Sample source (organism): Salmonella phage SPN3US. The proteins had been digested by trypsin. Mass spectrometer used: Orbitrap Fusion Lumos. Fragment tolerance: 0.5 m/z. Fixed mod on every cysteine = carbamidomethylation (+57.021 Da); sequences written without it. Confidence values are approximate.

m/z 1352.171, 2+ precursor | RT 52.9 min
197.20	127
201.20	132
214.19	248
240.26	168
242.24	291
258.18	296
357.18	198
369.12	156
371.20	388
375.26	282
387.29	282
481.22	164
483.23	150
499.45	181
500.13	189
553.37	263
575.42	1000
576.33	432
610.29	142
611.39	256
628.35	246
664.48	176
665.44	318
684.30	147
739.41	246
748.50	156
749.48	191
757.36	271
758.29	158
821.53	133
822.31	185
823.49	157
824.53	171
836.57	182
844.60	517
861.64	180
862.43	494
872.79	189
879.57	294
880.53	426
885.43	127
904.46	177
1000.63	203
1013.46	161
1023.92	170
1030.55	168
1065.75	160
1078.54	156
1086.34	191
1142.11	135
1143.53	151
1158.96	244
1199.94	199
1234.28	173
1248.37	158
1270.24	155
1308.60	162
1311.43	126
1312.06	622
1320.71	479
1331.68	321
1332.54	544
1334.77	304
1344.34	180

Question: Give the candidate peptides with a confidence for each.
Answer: QLEQEQM(ox)KQNVPSFRPGDTVEVK (99%)

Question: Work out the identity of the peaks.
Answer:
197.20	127 unassigned
201.20	132 unassigned
214.19	248 a(2)
240.26	168 unassigned
242.24	291 b(2)
258.18	296 unassigned
357.18	198 unassigned
369.12	156 unassigned
371.20	388 b(3)
375.26	282 y(3)
387.29	282 unassigned
481.22	164 b(4)-H2O
483.23	150 unassigned
499.45	181 b(4)
500.13	189 unassigned
553.37	263 unassigned
575.42	1000 y(5)
576.33	432 y(5) isotope
610.29	142 b(5)-H2O
611.39	256 b(5)-NH3
628.35	246 b(5)
664.48	176 unassigned
665.44	318 unassigned
684.30	147 unassigned
739.41	246 b(6)-NH3
748.50	156 unassigned
749.48	191 unassigned
757.36	271 unassigned
758.29	158 unassigned
821.53	133 unassigned
822.31	185 unassigned
823.49	157 unassigned
824.53	171 unassigned
836.57	182 unassigned
844.60	517 y(8)
861.64	180 unassigned
862.43	494 unassigned
872.79	189 unassigned
879.57	294 unassigned
880.53	426 unassigned
885.43	127 b(7)-H2O
904.46	177 unassigned
1000.63	203 y(9)
1013.46	161 b(8)-H2O
1023.92	170 unassigned
1030.55	168 unassigned
1065.75	160 unassigned
1078.54	156 unassigned
1086.34	191 unassigned
1142.11	135 unassigned
1143.53	151 unassigned
1158.96	244 unassigned
1199.94	199 unassigned
1234.28	173 unassigned
1248.37	158 unassigned
1270.24	155 unassigned
1308.60	162 unassigned
1311.43	126 unassigned
1312.06	622 unassigned
1320.71	479 unassigned
1331.68	321 y(12)
1332.54	544 unassigned
1334.77	304 unassigned
1344.34	180 unassigned

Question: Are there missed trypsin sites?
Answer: Yes: after K8 (1 in all).

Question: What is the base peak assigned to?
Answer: That's y(5) at m/z 575.42, in other words the last 5 residues (TVEVK), charge 1+.